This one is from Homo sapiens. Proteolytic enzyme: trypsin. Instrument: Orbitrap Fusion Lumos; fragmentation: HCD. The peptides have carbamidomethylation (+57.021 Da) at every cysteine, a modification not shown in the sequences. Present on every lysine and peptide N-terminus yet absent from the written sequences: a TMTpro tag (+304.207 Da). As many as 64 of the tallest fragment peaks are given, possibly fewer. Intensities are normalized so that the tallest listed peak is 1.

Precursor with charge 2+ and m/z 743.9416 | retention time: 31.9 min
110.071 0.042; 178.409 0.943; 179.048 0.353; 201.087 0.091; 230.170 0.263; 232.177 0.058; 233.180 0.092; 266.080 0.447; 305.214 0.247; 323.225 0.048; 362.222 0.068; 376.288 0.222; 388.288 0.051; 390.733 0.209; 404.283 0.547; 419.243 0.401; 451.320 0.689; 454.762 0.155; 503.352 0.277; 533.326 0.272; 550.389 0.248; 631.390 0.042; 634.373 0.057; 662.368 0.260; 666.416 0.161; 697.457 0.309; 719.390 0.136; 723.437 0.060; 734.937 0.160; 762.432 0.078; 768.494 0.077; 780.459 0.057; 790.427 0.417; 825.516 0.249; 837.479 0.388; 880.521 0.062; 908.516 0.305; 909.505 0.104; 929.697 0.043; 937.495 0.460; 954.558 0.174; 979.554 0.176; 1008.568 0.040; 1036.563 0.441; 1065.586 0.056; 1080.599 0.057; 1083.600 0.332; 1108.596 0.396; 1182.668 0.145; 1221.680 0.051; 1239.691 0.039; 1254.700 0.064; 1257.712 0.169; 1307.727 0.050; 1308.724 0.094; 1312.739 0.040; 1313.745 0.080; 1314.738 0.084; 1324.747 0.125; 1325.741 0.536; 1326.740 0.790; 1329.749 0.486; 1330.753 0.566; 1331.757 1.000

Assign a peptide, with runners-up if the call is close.
VEEGAFVK (prob. 0.99)

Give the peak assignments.
305.214: cleaved tag, 376.288: a1, 404.283: b1, 451.320: y1, 533.326: b2, 550.389: y2, 634.373: a3, 662.368: b3, 697.457: y3, 719.390: b4, 734.937: p-H2O++, 762.432: a5, 768.494: y4, 790.427: b5, 825.516: y5, 909.505: a6, 937.495: b6, 954.558: y6, 1008.568: a7, 1036.563: b7, 1065.586: y7-H2O, 1083.600: y7